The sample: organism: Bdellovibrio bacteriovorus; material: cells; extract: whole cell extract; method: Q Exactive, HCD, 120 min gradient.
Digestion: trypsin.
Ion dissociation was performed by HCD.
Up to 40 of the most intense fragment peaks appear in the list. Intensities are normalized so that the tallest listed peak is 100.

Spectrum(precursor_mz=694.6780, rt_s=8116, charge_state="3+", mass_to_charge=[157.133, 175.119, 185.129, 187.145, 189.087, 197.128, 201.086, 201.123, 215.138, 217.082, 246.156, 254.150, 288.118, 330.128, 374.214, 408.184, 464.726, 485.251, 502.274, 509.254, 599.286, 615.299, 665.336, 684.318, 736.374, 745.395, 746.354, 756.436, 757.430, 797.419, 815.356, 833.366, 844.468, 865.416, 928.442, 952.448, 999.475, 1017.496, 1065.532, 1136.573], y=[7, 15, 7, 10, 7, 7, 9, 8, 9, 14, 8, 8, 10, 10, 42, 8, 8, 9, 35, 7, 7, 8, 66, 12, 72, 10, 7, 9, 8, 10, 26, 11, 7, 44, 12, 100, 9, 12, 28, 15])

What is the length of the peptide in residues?
20 amino acid residues.

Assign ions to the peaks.
175.119 -> y1; 246.156 -> y2; 374.214 -> y4; 502.274 -> y5; 665.336 -> y6; 736.374 -> y7; 865.416 -> y8; 952.448 -> y9; 1065.532 -> y10; 1136.573 -> y11; 215.138 -> b2; 615.299 -> b6; 833.366 -> b8; 1017.496 -> b10; 485.251 -> y5-NH3; 197.128 -> b2-H2O; 815.356 -> b8-H2O; 928.442 -> b9-H2O; 999.475 -> b10-H2O; 187.145 -> a2; 157.133 -> int LA-CO; 185.129 -> int LA; 189.087 -> int SE-CO; 201.086 -> int AE; 201.123 -> int SL; 217.082 -> int SE; 288.118 -> int SEA; 330.128 -> int AEE

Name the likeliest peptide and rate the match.
LTAEEAMSLAISEAYQGAAR (0.99)